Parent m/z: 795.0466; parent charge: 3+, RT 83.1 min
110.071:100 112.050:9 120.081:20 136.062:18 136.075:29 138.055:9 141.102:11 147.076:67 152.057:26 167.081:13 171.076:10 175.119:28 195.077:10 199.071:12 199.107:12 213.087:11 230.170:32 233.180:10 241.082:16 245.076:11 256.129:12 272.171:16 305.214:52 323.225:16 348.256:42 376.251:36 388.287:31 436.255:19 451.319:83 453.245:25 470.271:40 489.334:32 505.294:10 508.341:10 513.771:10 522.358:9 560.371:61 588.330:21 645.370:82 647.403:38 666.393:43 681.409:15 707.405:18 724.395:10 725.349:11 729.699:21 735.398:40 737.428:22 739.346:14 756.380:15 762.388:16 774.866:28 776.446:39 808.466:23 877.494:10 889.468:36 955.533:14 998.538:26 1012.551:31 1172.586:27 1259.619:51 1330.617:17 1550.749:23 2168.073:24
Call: [+304.2071]-AET[+79.9663]FPGHSC[+57.0215]GFAAPVPPTR
Probability: 99%
Close rivals: nothing close
Modifications: a TMTpro tag on the N-terminus, phosphorylation on T3 and carbamidomethylation on C9 | Molecular formula: C97[13C]7H157N26[15N]2O32PS | Mass error: +1.1 ppm | Matched intensity: 47% | Bonds covered: 12 of 18 | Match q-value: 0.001 | Observed mass: 2382.118 Da | Residues the ladder does not order: T3-F4, P5-H7, P14-V15, P16-T18
Labelled peaks:
110.071	imm. H
120.081	imm. F
175.119	y1
199.107	int PT
305.214	tag ion
348.256	a1
376.251	b1
453.245	y4-NH3
470.271	y4
505.294	b2
513.771	b7-H3PO4 2+
588.330	b3-H3PO4
666.393	y6
735.398	b4-H3PO4
737.428	y7
739.346	b11-H3PO4 2+
762.388	prec-H3PO4 3+
774.866	b12-H3PO4 2+
808.466	y8
889.468	b6-H3PO4
955.533	y9
1012.551	y10
1172.586	y11
1259.619	y12
1330.617	b10-H3PO4
1550.749	y15

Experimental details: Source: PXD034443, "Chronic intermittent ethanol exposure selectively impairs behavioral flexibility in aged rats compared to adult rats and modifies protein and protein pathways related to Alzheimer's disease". Biological source: Rattus norvegicus. Experimental condition: material: hippocampus; time: aged (70 weeks old at start); extract: phosphopeptide enrichment; tmt mix: ethanol gavage and water gavage rats; fraction: 11. The digest was prepared with trypsin. Instrument for these spectra: Q Exactive HF.